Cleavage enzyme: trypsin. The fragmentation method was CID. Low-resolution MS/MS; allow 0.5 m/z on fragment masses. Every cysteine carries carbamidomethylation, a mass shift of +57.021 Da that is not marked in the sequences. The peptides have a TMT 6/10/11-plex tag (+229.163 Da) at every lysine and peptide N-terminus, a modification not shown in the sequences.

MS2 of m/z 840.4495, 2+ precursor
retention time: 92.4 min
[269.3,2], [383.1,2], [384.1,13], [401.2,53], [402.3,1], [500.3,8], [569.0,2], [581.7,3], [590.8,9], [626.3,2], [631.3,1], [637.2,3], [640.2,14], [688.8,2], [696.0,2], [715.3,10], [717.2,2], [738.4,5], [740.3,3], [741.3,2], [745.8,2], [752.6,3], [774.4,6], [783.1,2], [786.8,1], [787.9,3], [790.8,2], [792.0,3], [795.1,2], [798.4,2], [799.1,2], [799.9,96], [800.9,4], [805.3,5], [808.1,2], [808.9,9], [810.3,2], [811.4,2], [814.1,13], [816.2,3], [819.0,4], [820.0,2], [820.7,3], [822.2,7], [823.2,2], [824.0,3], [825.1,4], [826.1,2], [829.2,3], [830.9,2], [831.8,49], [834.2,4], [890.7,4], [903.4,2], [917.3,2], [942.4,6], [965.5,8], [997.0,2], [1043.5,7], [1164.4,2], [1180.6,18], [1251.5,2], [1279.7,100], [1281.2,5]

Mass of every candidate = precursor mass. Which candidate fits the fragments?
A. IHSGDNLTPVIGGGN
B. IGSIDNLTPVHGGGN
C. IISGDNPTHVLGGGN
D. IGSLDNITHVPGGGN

Answer: D

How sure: 0.99
Ions assigned: 401.2 = y5, 500.3 = y6 +V, 637.2 = y7 +H, 738.4 = y8 +T, 965.5 = y10 +NI, 715.3 = b5, 942.4 = b7 +NI, 1043.5 = b8 +T, 1180.6 = b9 +H, 590.8 = b9(2+), 1279.7 = b10 +V, 384.1 = y5-NH3, 831.8 = prec-H2O(2+), 402.3 = y5 13C